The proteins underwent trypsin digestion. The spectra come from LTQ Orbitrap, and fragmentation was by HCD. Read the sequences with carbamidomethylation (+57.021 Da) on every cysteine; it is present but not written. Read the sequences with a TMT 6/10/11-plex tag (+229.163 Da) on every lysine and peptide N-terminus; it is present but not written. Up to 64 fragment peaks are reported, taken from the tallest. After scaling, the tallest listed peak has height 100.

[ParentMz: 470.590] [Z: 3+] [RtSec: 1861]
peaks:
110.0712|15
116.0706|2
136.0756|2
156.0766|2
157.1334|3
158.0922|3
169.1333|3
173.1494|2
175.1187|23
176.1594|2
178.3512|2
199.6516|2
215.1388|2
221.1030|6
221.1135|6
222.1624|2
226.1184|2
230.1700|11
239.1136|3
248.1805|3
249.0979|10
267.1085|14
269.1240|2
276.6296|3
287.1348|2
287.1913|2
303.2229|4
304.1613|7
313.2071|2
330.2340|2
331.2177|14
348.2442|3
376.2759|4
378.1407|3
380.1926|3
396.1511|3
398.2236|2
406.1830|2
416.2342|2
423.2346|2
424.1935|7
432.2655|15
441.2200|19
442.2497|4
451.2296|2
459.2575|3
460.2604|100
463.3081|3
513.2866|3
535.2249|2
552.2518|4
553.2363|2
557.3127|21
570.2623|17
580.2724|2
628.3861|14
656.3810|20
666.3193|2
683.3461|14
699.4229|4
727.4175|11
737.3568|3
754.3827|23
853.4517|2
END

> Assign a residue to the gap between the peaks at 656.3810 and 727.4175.
Difference 71.0365, in line with alanine (A) (residue mass 71.0371).

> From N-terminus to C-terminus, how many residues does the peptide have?
10 residues.

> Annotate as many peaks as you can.
110.07 [imm(H)] | 158.09 [y1-17] | 175.12 [y1] | 221.11 [y3^2] | 230.17 [whole tag] | 239.11 [int EH-28] | 249.10 [int EH-18] | 267.11 [int EH] | 276.63 [y4-18^2] | 287.13 [y2-17] | 303.22 [a1] | 304.16 [y2] | 331.22 [b1] | 378.14 [int EHE-18] | 380.19 [int LEH] | 396.15 [int EHE] | 424.19 [y3-17] | 432.27 [a2] | 441.22 [y3] | 442.25 [b2-18] | 451.23 [int ALEH] | 460.26 [b2] | 552.25 [y4-18] | 553.24 [y4-17] | 557.31 [b3] | 570.26 [y4] | 628.39 [a4] | 656.38 [b4] | 666.32 [y5-17] | 683.35 [y5] | 699.42 [a5] | 727.42 [b5] | 737.36 [y6-17] | 754.38 [y6] | 853.45 [y7]

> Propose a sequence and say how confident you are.
TEPVALEHER
Match confidence: confident
Alternative assignments: none found

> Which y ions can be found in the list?
y1, y2, y3, y4, y5, y6 and y7.